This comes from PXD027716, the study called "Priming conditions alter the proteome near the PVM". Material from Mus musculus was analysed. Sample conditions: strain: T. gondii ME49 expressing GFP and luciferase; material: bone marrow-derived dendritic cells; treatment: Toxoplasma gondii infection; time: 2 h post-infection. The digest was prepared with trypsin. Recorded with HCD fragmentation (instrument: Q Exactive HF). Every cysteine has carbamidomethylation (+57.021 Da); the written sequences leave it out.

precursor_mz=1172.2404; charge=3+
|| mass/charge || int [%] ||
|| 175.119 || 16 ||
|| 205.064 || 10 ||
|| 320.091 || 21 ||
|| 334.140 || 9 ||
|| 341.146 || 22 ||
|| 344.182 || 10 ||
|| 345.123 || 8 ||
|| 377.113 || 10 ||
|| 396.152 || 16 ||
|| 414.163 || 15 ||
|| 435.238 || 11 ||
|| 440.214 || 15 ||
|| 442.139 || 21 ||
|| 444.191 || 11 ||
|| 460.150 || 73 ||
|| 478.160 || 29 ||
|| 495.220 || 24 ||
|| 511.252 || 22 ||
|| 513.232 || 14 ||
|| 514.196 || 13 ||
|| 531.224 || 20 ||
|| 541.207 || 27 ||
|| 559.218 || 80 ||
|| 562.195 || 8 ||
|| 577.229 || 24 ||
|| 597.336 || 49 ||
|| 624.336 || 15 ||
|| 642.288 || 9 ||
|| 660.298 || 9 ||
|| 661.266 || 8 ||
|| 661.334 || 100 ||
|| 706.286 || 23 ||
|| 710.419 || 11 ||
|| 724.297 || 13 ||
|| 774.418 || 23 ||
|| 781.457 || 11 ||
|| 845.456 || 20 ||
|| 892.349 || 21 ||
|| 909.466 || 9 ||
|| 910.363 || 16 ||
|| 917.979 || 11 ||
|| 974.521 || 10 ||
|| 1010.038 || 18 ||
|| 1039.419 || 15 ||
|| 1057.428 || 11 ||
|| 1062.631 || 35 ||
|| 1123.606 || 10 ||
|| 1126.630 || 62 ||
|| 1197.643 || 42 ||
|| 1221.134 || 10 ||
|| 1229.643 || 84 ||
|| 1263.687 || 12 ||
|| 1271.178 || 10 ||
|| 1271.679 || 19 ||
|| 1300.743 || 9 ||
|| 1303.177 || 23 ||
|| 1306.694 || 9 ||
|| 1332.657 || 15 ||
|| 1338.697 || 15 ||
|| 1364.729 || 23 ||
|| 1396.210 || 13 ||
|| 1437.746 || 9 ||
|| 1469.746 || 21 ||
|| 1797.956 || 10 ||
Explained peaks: 175.119 [y1], 435.238 [y3], 661.334 [y5], 774.418 [y6], 845.456 [y7], 1126.630 [y10], 1263.687 [y11], 1364.729 [y12], 917.979 [y16 2+], 974.521 [y17 2+], 1010.038 [y18 2+], 1123.606 [y20 2+], 1229.643 [y22 2+], 1303.177 [y23 2+], 1338.697 [y24 2+], 1396.210 [y25 2+], 1469.746 [y26 2+], 320.091 [b3], 377.113 [b4], 478.160 [b5], 577.229 [b6], 724.297 [b7], 910.363 [b9], 1057.428 [b10], 597.336 [y5-CH4SO], 710.419 [y6-CH4SO], 781.457 [y7-CH4SO], 1062.631 [y10-CH4SO], 1300.743 [y12-CH4SO], 909.466 [y16-NH3 2+], 1197.643 [y22-CH4SO 2+], 1221.134 [y22-NH3 2+], 1271.178 [y23-CH4SO 2+], 1306.694 [y24-CH4SO 2+], 1437.746 [y26-CH4SO 2+], 414.163 [b5-CH4SO], 460.150 [b5-H2O], 513.232 [b6-CH4SO], 559.218 [b6-H2O], 660.298 [b7-CH4SO], 706.286 [b7-H2O], 892.349 [b9-H2O], 1039.419 [b10-H2O], 205.064 [internal GM(ox)], 334.140 [internal FDA], 341.146 [internal PDQ], 440.214 [internal PDQV], 511.252 [internal PDQVA], 624.336 [internal PDQVAI], 1271.679 [y23-CH4SO 2+ iso1]
Best match: DGM(ox)GTVFDAFPDQVAIQLNDTHPALAIPELM(ox)R
P(correct): 0.99
Modified residues: oxidation on M3 and oxidation on M31
Molecular formula: C154H240N40O50S2
Precursor error: +2.4 ppm
Intensity explained: 85%
Bonds covered: 20 of 31
Protein match: Glycogen phosphorylase, liver form (Pygl, Q9ET01)
Observed mass: 3513.699 Da